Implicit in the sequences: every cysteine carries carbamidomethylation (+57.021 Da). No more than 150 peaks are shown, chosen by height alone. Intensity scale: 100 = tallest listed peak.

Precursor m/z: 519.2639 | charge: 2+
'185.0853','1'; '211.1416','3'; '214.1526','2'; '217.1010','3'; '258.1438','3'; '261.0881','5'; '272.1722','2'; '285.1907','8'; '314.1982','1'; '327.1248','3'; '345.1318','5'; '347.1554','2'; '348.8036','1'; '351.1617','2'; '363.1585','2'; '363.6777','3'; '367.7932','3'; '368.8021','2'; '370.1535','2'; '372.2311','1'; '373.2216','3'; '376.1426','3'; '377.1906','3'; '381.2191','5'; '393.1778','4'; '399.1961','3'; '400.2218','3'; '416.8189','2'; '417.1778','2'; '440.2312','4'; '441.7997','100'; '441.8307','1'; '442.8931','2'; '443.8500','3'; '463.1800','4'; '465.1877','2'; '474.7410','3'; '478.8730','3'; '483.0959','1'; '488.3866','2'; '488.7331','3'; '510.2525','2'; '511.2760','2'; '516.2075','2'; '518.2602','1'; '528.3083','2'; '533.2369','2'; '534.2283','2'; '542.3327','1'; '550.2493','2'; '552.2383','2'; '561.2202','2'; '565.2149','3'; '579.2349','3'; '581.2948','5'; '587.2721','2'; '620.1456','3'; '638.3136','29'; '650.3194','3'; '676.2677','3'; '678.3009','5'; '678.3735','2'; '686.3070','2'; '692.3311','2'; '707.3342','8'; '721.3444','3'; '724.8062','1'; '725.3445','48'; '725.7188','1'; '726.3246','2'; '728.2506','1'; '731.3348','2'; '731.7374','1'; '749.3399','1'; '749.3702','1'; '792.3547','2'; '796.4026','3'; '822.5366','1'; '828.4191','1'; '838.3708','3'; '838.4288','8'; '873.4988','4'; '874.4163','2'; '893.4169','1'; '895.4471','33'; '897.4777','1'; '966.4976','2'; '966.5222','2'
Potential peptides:
1. AAGLSGAEYAK, probability 99%
Mods: none | Error: -5.5 ppm | Explained intensity: 35% | Bonds covered: 8 of 10 | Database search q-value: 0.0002 | From protein: DUF4199 domain-containing protein (CCNA_01133, A0A0H3C5P5) | Location: 115-125 | Species: Caulobacter vibrioides | Residues whose order the peaks leave open: Y9-K11
Matched peaks: y7 = 725.34; y9 = 895.45; y6 = 638.31; y7-18 = 707.33; y8 = 838.43; y5 = 581.29; y3 = 381.22; b5 = 400.22; internal GLS = 258.14; y10-18^2 = 474.74; y4 = 510.25; y10 = 966.50

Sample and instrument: Organism: Caulobacter vibrioides NA1000. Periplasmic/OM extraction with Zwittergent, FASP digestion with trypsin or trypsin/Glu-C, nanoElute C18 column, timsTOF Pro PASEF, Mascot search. Recorded for this sample: strain: NA1000; medium: PYE. Digest: trypsin. Run on timsTOF Pro.